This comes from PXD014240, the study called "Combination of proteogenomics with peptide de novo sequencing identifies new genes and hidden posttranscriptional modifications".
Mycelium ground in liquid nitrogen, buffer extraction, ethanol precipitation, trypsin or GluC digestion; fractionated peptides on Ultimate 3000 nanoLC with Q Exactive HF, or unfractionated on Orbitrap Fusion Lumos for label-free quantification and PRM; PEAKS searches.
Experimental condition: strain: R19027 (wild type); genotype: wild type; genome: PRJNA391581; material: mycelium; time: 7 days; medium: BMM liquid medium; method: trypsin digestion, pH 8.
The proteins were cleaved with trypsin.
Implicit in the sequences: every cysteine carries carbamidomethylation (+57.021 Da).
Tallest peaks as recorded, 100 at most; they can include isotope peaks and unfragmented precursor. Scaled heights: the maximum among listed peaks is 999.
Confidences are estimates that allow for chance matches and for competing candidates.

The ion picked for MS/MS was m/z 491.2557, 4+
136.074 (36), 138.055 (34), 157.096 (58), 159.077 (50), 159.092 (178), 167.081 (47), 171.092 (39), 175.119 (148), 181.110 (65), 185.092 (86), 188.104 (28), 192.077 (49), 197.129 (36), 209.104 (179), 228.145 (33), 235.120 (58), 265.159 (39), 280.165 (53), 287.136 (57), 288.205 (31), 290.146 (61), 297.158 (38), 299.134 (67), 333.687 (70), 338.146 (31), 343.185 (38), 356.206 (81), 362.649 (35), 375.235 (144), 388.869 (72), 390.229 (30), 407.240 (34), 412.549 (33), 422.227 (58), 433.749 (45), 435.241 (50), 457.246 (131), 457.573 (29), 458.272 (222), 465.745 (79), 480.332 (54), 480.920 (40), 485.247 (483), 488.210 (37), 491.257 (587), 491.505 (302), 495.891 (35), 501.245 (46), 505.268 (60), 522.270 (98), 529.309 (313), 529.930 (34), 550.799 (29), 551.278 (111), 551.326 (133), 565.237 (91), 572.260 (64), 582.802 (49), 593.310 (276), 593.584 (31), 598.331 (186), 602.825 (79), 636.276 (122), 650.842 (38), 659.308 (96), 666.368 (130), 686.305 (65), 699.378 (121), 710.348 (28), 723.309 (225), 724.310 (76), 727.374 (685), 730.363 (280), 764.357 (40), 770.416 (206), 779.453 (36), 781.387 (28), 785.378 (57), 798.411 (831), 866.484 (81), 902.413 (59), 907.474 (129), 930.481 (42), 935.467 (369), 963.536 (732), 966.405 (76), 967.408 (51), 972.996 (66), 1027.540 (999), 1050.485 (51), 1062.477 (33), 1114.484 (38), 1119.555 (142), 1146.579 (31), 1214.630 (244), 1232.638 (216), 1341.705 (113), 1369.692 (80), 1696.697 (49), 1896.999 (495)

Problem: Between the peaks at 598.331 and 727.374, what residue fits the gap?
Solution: Here the gap is 129.043, a match for glutamate (E) with its residue mass of 129.043.

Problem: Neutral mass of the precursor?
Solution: The m/z less the proton mass (1.00728), all multiplied by 4, is 1960.994 Da.

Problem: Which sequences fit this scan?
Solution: {"RAQEIEAHPSLHAM[+15.9949]VTR": "99%"}

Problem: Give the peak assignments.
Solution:
175.12  y1
375.24  y3
522.27  y4
593.31  y5
297.16  y5++
730.36  y6
422.23  y7++
930.48  y8
465.75  y8++
1027.54  y9
343.19  y9+++
582.80  y10++
388.87  y10+++
412.55  y11+++
228.15  b2
356.21  b3
485.25  b4
598.33  b5
727.37  b6
798.41  b7
935.47  b8
1119.56  b10
1232.64  b11
1369.69  b12
480.92  b13+++
529.93  b14+++
458.27  y4-CH4SO
529.31  y5-CH4SO
265.16  y5-CH4SO++
666.37  y6-CH4SO
779.45  y7-CH4SO
390.23  y7-CH4SO++
866.48  y8-CH4SO
433.75  y8-CH4SO++
963.54  y9-CH4SO
505.27  y9-H2O++
1146.58  y10-H2O
550.80  y10-CH4SO++
710.35  b6-NH3
781.39  b7-NH3
551.28  b10-H2O++
1214.63  b11-H2O
785.38  b14-H2O++
699.38  a6
770.42  a7
907.47  a8
1341.71  a12
491.26  prec++++
157.10  internal-PS-CO
167.08  internal-PS-H2O
181.11  internal-AH-CO
185.09  internal-PS
209.10  internal-AH
235.12  internal-HP
338.15  internal-EAH
491.51  prec++++ M+1

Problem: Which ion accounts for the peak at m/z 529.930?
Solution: Identity of m/z 529.930: b14+++ - the first 14 residues (RAQEIEAHPSLHAM), charge 3+.